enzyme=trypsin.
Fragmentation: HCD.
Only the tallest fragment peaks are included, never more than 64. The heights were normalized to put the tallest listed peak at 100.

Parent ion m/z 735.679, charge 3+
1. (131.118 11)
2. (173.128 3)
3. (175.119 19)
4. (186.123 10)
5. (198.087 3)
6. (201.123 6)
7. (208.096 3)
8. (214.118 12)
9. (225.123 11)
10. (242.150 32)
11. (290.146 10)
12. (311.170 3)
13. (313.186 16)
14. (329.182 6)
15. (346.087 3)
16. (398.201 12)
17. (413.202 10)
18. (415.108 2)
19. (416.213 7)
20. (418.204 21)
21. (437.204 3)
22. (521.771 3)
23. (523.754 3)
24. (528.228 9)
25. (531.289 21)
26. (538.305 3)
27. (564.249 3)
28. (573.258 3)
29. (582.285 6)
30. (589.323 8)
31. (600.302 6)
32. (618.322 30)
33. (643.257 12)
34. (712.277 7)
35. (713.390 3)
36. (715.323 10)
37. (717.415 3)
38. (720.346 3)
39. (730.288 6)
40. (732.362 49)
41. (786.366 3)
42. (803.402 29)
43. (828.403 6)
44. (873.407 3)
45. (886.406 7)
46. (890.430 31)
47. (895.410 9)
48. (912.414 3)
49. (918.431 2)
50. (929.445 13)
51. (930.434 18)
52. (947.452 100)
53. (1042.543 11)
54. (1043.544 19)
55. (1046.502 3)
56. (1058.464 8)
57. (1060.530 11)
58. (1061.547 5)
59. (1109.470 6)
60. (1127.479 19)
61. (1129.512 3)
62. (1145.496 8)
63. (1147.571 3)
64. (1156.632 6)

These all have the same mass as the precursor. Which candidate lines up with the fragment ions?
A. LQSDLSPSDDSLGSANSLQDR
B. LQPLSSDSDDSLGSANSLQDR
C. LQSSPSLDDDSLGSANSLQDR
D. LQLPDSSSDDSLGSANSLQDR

Answer: C, LQSSPSLDDDSLGSANSLQDR. Totals of matched b and y ions: 16 for A, 15 for B, 20 for C and 15 for D.

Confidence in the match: 0.99
Assignments:
| m/z | ion |
|---|---|
| 175.119 | y1 |
| 290.146 | y2 |
| 418.204 | y3 |
| 531.289 | y4 |
| 618.322 | y5 |
| 732.362 | y6 |
| 803.402 | y7 |
| 890.430 | y8 |
| 947.452 | y9 |
| 1060.530 | y10 |
| 1147.571 | y11 |
| 895.410 | y17^2 |
| 242.150 | b2 |
| 329.182 | b3 |
| 416.213 | b4 |
| 600.302 | b6 |
| 713.390 | b7 |
| 828.403 | b8 |
| 1058.464 | b10 |
| 1145.496 | b11 |
| 786.366 | y7-NH3 |
| 873.407 | y8-NH3 |
| 437.204 | y8-NH3^2 |
| 929.445 | y9-H2O |
| 930.434 | y9-NH3 |
| 521.771 | y10-H2O^2 |
| 886.406 | y17-H2O^2 |
| 225.123 | b2-NH3 |
| 311.170 | b3-H2O |
| 398.201 | b4-H2O |
| 582.285 | b6-H2O |
| 1127.479 | b11-H2O |
| 173.128 | int. SL-CO |
| 201.123 | int. SL |
| 346.087 | int. DDD |
| 413.202 | int. PSLD |
| 528.228 | int. PSLDD |
| 643.257 | int. PSLDDD |